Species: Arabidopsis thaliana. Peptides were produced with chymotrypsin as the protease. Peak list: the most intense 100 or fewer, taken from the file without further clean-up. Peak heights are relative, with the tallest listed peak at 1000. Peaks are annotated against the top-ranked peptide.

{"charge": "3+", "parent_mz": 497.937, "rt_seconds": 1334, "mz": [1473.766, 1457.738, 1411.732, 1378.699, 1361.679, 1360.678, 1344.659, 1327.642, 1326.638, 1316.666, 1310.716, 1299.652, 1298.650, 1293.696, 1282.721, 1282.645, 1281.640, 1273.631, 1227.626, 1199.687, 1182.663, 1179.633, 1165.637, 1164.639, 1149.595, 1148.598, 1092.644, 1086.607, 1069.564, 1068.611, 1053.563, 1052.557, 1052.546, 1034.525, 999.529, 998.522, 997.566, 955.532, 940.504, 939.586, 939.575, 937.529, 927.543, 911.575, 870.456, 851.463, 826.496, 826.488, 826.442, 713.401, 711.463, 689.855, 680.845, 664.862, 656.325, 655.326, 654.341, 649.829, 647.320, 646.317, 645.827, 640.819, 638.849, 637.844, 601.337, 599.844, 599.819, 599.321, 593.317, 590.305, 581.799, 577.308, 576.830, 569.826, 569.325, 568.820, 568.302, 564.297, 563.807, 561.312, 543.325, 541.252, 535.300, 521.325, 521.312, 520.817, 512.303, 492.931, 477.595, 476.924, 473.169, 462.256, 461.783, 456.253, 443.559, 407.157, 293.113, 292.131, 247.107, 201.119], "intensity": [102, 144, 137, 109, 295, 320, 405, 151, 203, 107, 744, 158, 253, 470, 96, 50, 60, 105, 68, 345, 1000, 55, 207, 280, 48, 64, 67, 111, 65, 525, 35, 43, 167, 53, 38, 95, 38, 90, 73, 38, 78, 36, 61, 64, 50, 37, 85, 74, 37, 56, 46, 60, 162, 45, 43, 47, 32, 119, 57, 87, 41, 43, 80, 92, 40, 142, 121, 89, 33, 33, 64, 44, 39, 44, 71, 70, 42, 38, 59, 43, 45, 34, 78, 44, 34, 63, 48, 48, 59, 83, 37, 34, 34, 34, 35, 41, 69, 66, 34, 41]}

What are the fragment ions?
y10^2 654.341
y11 1378.699
y11^2 689.855
b6 711.463
b7 826.488
b8 939.575
b9 1068.611
b10 1182.663
b11 1310.716
y2-H2O 292.131
y2-NH3 293.113
y3-NH3 407.157
y10-NH3^2 645.827
y11-H2O 1360.678
y11-H2O^2 680.845
b8-NH3^2 461.783
b10-H2O 1164.639
b11-NH3 1293.696
a8 911.575
a11 1282.721
b10-H2O M+1 1165.637
y11-H2O M+1 1361.679

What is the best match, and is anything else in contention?
IAKNRKDIENQY
P(correct): 99%

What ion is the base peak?
m/z 1182.663 is due to b10, that is, the first 10 residues (IAKNRKDIEN), charge 1+.

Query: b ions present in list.
b6, b7, b8, b9, b10 and b11.

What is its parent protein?
Keratin, type I cytoskeletal 9 (KRT9, P35527, Homo sapiens), residues 334 to 345.

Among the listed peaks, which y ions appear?
y10 and y11.